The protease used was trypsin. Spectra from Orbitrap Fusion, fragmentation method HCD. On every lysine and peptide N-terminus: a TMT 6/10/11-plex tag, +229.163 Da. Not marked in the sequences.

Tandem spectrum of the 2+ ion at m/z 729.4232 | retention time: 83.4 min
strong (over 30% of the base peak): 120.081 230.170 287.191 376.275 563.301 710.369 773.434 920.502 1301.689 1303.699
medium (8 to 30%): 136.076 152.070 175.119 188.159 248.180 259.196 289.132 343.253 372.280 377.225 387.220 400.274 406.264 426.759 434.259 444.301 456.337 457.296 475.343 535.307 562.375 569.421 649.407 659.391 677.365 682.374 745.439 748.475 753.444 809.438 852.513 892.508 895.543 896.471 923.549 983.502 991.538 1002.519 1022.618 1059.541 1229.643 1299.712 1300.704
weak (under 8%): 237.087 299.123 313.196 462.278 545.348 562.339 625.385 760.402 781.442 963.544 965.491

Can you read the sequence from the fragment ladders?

The neutral mass calculated from the precursor m/z 729.4232 and charge 2+ is 1456.832 Da.

From a start of water plus a proton (19.018), the y ions read from the C-terminal end:
y1 376.275: +357.257 = K(+229.16)
y2 475.343: +99.068 = V
y3 562.375: +87.032 = S
y4 649.407: +87.032 = S
y5 748.475: +99.068 = V
y6 895.543: +147.068 = F
Last y ion to MH+: 562.30 = a gap, perhaps F + W, or M(+15.99) + W, after taking off the terminal +229.16

b series, read from the N-terminus, beginning at a proton (1.007):
b1 287.191: +286.184 = G with the terminal +229.16
b2 434.259: +147.068 = F
b3 563.301: +129.042 = E
b4 710.369: +147.068 = F
b5 809.438: +99.069 = V
b6 896.471: +87.033 = S
b7 983.502: +87.031 = S
From: last b ion; to: whole peptide (MH+ - H2O); difference: 456.33 = a gap, perhaps K(+229.16) + V

So the match is GFEFVSSVK, and its mass works out to 1456.833 Da.

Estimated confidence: almost certain, 99%
Explained peaks: 120.081 is imm. F, 230.170 is tag ion, 259.196 is a(1), 287.191 is b(1), 376.275 is y(1), 406.264 is a(2), 434.259 is b(2), 475.343 is y(2), 535.307 is a(3), 545.348 is y(3)-NH3, 562.375 is y(3), 563.301 is b(3), 649.407 is y(4), 682.374 is a(4), 710.369 is b(4), 748.475 is y(5), 781.442 is a(5), 809.438 is b(5), 895.543 is y(6), 896.471 is b(6), 965.491 is b(7)-H2O, 983.502 is b(7)